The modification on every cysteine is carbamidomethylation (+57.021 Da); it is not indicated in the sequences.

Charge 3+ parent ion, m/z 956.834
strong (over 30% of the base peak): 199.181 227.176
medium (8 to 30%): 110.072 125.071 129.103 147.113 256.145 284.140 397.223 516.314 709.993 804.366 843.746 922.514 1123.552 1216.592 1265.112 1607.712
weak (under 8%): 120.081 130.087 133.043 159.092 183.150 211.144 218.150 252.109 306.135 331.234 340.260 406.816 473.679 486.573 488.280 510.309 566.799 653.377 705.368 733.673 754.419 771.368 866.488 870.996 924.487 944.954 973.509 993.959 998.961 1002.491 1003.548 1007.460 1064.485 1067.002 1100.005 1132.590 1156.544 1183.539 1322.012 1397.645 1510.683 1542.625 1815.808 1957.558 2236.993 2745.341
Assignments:
y1 +K 147.113
y2 +A 218.150
y3 +L 331.234
y5 +NA 516.314
y6 +H 653.377
y7 +T 754.419
y9 +PA 922.514
y13 1397.645
y18^2+ 1002.491
y19^2+ +E 1067.002
y20^2+ +L 1123.552
y21^2+ +W 1216.592
y22^2+ +P 1265.112
y22^3+ 843.746
b2 +LL 227.176
b3 +L 340.260
y1-H2O 129.103
y1-NH3 130.087
a2 199.181
int. LP-CO 183.150
int. LP 211.144
int. HN 252.109
int. PW-CO 256.145
int. PW 284.140
int. LPW 397.223
int. LLPW 510.309
Imm-H 110.072
Imm-C(cam) 133.043
Imm-W 159.092
Proposed sequence: LLLPWLEARIHEGCEEPATHNALAK
Estimated confidence: 0.99
Not ruled out: none
Modifications: only the fixed ones
Backbone bonds with an ion: 14 of 24

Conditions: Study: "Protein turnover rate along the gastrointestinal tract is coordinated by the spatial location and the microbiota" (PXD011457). The sample is from Mus musculus. Sample details: fraction: SAX fraction pH 3. The digestion used trypsin. The technique used to fragment the peptides was HCD.